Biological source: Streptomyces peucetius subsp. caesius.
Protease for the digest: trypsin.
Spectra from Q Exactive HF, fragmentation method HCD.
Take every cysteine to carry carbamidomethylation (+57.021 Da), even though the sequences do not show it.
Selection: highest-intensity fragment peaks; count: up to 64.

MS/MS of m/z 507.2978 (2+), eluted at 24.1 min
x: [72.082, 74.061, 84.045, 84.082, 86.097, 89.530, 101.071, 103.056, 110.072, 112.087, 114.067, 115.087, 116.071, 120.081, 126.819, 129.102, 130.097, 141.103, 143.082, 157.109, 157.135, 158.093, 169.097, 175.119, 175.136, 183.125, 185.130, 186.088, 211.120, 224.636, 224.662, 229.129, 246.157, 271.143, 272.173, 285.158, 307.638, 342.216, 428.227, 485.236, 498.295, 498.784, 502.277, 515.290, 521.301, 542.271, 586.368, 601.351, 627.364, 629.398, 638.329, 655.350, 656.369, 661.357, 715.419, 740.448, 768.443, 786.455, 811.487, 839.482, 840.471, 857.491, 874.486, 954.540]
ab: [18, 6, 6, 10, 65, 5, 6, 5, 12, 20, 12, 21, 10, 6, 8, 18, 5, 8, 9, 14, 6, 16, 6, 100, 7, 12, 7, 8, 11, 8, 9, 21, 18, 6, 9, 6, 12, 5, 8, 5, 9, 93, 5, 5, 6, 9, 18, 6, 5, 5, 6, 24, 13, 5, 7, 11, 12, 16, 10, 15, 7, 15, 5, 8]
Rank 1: RAAEGGLLAR
Estimated confidence: very strong, 99%
Modifications: none
Theoretical neutral mass: 1012.5778 Da
Precursor mass error: +3.2 ppm
Intensity explained: 68%
Bonds covered: 8 of 9
Source protein: Phosphoenolpyruvate carboxylase (ppc, A0ABY6I6E5)
Observed mass: 1012.581 Da
Peak assignments:
m/z 175.119: y1
m/z 498.784: precursor-NH3++
m/z 86.097: imm(L/I)
m/z 655.350: b7
m/z 115.087: AA-CO internal
m/z 229.129: y2-NH3
m/z 112.087: imm(R-NH3)
m/z 586.368: y6
m/z 246.157: y2
m/z 786.455: y8
m/z 158.093: y1-NH3
m/z 839.482: b9
m/z 857.491: y9
m/z 157.109: y1-H2O
m/z 768.443: b8
m/z 740.448: a8
m/z 211.120: b2-NH3
m/z 811.487: a9
m/z 542.271: b6
m/z 498.295: precursor-H2O++
m/z 143.082: AA internal
m/z 428.227: b4
m/z 185.130: LA internal
m/z 715.419: y7
m/z 840.471: y9-NH3
m/z 84.045: imm(E-H2O)
m/z 638.329: b7-NH3
m/z 157.135: LA-CO internal
m/z 342.216: y3-NH3
m/z 627.364: a7